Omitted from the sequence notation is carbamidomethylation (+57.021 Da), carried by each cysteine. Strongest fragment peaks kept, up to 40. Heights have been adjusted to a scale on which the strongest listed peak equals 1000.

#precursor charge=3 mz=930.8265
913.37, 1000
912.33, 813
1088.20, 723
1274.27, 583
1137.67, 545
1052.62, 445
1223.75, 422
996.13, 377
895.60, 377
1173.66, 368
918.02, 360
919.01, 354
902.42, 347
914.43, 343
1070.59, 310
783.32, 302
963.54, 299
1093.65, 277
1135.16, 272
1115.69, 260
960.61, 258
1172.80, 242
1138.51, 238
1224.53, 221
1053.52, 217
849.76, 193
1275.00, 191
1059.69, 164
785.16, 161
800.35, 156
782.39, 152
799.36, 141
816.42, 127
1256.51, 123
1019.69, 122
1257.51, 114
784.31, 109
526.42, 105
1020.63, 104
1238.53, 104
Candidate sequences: {"NETTAVALAYGIYKQDLPALEEKPR": "90%"}
Modifications: none; Elemental formula: C125H200N32O40; Monoisotopic mass: 2789.4600 Da; Cleavages seen: 7 of 24; Organism: Homo sapiens; Measured neutral mass: 2789.458 Da
Peak labels:
mz,ion
1088.20,y(19)(2+)
1274.27,y(23)(2+)
1137.67,y(20)(2+)
1052.62,y(9)
1223.75,y(22)(2+)
996.13,y(17)(2+)
960.61,y(16)(2+)
1053.52,y(9)+i
785.16,y(13)-H2O(2+)
800.35,b(8)
782.39,b(8)-H2O or y(21)(3+)
816.42,y(22)(3+)

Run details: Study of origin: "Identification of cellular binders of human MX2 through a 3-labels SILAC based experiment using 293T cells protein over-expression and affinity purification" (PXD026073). The sample under study is from Homo sapiens. Conditions of this sample: strain: 293T; material: cell lysate; extract: streptavidin affinity purification. Digestion: trypsin. The experiment used LTQ Orbitrap Velos as its mass spectrometer. Fragment m/z values are accurate only to about 0.5.